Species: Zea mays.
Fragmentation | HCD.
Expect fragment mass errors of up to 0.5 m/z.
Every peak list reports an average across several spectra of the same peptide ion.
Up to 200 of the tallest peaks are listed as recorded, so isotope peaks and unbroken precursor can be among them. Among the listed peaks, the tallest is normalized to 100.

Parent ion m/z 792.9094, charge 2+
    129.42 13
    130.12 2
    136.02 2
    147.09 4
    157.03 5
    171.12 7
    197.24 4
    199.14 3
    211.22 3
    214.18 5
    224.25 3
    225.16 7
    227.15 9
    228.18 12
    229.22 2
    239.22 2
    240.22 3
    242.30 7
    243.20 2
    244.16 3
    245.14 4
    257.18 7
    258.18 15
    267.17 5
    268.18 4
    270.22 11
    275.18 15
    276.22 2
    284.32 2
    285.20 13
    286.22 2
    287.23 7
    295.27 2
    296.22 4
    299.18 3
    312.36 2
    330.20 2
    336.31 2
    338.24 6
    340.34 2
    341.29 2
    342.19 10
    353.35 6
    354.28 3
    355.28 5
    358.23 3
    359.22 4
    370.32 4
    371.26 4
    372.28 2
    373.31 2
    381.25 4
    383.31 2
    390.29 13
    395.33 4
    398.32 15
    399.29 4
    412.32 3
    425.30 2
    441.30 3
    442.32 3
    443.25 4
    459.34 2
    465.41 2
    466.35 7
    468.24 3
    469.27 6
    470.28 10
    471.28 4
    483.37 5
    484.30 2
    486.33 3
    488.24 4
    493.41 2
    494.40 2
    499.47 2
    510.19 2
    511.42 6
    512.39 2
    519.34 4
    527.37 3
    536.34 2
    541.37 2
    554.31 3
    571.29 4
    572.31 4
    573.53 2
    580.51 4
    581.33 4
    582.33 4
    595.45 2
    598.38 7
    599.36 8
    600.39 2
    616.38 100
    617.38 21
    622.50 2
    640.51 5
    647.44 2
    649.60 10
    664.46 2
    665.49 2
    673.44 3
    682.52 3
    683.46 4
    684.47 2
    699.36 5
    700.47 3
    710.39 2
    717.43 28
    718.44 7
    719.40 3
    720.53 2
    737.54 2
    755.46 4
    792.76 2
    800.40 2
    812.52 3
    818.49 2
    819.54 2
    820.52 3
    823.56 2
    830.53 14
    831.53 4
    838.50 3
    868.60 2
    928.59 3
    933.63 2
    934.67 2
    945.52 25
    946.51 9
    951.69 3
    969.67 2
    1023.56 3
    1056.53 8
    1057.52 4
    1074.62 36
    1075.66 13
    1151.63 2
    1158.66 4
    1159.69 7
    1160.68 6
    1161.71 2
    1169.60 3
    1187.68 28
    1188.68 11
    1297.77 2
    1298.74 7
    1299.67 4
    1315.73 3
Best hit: LGVQLEDLTPEDQK
Probability correct: 0.99
Modified residues: none; Theoretical neutral mass: 1583.8043 Da; Matched intensity: 56%; Cleavages seen: 11 of 13
Annotation:
* 130.12 = y1-NH3
* 171.12 = b2
* 242.30 = a3
* 258.18 = y2-NH3
* 270.22 = b3
* 275.18 = y2
* 370.32 = a4
* 381.25 = b4-NH3
* 390.29 = y3
* 398.32 = b4
* 399.29 = b4 isotope
* 483.37 = a5
* 493.41 = b5-H2O
* 494.40 = b5-NH3
* 511.42 = b5
* 512.39 = b5 isotope
* 519.34 = y4
* 598.38 = y5-H2O
* 599.36 = y5-NH3
* 600.39 = y5-NH3 isotope
* 616.38 = y5
* 617.38 = y5 isotope
* 622.50 = b6-H2O
* 640.51 = b6
* 649.60 = y11-H2O 2+
* 717.43 = y6
* 718.44 = y6 isotope
* 737.54 = b7-H2O
* 755.46 = b7
* 812.52 = y7-H2O
* 830.53 = y7
* 831.53 = y7 isotope
* 868.60 = b8
* 945.52 = y8
* 946.51 = y8 isotope
* 951.69 = b9-H2O
* 969.67 = b9
* 1056.53 = y9-H2O
* 1074.62 = y9
* 1075.66 = y9 isotope
* 1169.60 = y10-H2O
* 1187.68 = y10
* 1188.68 = y10 isotope
* 1298.74 = y11-NH3
* 1299.67 = y11-NH3 isotope
* 1315.73 = y11